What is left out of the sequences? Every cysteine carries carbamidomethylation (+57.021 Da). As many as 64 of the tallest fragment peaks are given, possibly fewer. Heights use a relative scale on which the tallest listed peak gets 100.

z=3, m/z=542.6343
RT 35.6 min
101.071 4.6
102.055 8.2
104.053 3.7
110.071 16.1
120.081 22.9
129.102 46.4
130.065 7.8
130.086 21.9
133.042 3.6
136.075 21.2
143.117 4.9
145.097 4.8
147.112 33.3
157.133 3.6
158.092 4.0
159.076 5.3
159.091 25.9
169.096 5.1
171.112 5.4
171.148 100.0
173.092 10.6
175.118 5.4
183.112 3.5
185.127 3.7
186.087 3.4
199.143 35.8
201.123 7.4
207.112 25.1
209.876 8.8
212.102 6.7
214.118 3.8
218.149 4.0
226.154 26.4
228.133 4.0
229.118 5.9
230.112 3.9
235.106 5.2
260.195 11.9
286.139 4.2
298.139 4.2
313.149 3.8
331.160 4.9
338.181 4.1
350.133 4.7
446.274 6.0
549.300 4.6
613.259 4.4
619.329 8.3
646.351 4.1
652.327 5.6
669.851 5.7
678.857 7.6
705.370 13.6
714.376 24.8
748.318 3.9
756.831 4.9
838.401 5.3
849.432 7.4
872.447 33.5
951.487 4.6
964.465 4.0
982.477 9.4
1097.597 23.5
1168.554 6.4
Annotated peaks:
imm(E): 102.055
y1-H2O: 129.102
y1-NH3: 130.086
int. VA-CO: 143.117
int. AT-CO: 145.097
y1: 147.112
int. TG: 159.076
imm(W): 159.091
int. VA: 171.112
a2: 171.148
int. AT: 173.092
b2: 199.143
int. ATG-H2O: 212.102
int. PK: 226.154
int. ATG: 230.112
y2: 260.195
int. PEA: 298.139
int. ATGT: 331.160
y3: 446.274
y9²⁺: 549.300
int. PEAEW: 613.259
y11-H2O²⁺: 619.329
y5: 646.351
int. PKPEAE: 652.327
y12-H2O²⁺: 669.851
y12²⁺: 678.857
y13-H2O²⁺: 705.370
y13²⁺: 714.376
y7: 872.447
y9: 1097.597
Rank 1: VVATGTPKPEAEWLK
Estimated confidence: near certain, 99%
Mods: none | Elemental formula: C75H120N18O22 | Monoisotopic mass: 1624.8825 Da | Precursor mass error: -0.9 ppm | Share of listed intensity explained: 68% | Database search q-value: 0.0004 | Stretches of unproven order: T4-T6, P7-K8, P9-E10, A11-E12

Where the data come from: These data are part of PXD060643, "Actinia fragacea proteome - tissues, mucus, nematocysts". Sampled organism(s): Actinia fragacea. Peptides were generated by digestion with trypsin. Instrument used: Q Exactive HF. Fragmentation used: HCD.